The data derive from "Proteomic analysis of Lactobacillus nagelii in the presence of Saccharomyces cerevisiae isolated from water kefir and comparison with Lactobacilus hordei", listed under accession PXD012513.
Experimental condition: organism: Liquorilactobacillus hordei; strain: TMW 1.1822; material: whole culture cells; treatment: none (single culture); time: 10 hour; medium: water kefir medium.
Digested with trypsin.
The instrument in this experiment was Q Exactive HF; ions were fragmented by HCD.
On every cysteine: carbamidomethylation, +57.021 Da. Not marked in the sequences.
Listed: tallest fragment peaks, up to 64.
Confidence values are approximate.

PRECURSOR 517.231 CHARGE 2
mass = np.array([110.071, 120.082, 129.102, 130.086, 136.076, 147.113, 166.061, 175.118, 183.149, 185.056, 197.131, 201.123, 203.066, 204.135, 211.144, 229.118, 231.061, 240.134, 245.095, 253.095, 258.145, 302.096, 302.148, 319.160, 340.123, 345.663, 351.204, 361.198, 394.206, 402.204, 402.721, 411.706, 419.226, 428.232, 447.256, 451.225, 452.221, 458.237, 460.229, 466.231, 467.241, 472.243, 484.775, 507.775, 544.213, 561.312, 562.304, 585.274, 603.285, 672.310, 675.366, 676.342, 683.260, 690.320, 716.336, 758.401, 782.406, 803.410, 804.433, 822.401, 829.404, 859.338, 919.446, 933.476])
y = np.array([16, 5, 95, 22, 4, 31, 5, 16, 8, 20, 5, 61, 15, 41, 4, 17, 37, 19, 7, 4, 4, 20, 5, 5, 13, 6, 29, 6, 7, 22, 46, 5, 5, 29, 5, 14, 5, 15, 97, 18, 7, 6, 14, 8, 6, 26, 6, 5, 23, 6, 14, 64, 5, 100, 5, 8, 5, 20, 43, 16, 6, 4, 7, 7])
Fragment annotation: immonium H 110.071 | immonium F 120.082 | y1-H2O 129.102 | y1-NH3 130.086 | y1 147.113 | a2 203.066 | b2 231.061 | y5^2+ 302.148 | int. SHD 340.123 | y6^2+ 345.663 | y3 351.204 | y7^2+ 402.204 | y4 466.231 | y5-H2O 585.274 | y5 603.285 | y6-H2O 672.310 | b6 683.260 | y6 690.320 | y7 803.410
ID: DDISHDGFK (prob. 99%)
Elemental formula: C44H64N12O17
Share of listed intensity explained: 39%
Cleavages seen: 6 of 8
Neutral mass: 1032.447 Da